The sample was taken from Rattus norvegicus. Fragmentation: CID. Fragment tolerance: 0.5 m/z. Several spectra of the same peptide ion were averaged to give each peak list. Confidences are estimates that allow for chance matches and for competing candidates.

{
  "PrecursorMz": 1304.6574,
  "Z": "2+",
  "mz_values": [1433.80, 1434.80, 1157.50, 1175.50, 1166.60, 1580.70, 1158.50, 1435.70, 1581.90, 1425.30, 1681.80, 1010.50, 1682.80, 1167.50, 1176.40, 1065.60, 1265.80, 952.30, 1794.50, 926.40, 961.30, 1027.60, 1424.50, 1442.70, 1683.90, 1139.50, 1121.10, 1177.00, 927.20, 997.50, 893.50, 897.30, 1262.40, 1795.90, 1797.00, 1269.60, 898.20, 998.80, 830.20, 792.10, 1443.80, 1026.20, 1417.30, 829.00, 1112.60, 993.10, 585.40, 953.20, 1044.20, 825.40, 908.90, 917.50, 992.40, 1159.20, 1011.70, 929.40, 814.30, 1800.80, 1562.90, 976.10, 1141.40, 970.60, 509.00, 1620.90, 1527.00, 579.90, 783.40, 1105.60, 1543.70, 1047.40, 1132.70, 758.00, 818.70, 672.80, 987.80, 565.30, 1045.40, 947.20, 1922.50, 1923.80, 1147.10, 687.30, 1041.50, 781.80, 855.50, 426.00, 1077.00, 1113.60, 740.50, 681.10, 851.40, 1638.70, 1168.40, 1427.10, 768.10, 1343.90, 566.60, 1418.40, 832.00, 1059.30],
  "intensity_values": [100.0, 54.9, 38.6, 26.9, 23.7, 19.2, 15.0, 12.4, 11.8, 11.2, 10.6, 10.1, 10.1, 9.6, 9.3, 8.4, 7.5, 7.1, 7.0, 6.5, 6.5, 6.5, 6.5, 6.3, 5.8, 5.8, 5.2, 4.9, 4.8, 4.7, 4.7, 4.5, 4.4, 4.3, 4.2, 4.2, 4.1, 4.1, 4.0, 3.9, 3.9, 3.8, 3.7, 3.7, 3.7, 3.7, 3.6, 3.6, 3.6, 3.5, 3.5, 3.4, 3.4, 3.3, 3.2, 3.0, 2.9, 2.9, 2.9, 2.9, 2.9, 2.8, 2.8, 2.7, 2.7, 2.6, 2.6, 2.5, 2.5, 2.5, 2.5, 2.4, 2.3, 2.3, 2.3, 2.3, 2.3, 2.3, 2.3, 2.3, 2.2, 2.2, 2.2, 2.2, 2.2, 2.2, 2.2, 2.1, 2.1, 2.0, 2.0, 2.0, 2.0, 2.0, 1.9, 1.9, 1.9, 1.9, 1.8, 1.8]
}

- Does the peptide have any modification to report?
  Yes. Modification(s): carbamidomethylation on C17.

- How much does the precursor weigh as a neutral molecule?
  By the relation M = (m/z − 1.00728) × 2, M is 2607.300 Da.

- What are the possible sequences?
  LDEVAASQLTFPAVTLC(cam)NLNEFR [0.99]

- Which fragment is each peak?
  565.30 → y(4)
814.30 → b(8)
952.30 → y(7)
953.20 → y(7) M+1
1010.50 → b(10)-H2O
1047.40 → y(8)-H2O
1065.60 → y(8)
1157.50 → b(11)-H2O
1166.60 → y(9)
1167.50 → y(9) M+1
1175.50 → b(11)
1176.40 → b(11) M+1
1433.80 → y(12)
1434.80 → y(12) M+1
1442.70 → b(14)
1443.80 → b(14) M+1
1543.70 → b(15)
1580.70 → y(13)
1681.80 → y(14)
1682.80 → y(14) M+1

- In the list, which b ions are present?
  b8, b11, b14 and b15.

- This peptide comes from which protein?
  Acid-sensing ion channel 1 (Asic1, P55926), residues 77 to 99.

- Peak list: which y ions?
  y4, y7, y8, y9, y12, y13 and y14.

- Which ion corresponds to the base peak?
  The m/z 1433.80 peak is y(12), meaning the last 12 residues (PAVTLCNLNEFR), charge 1+.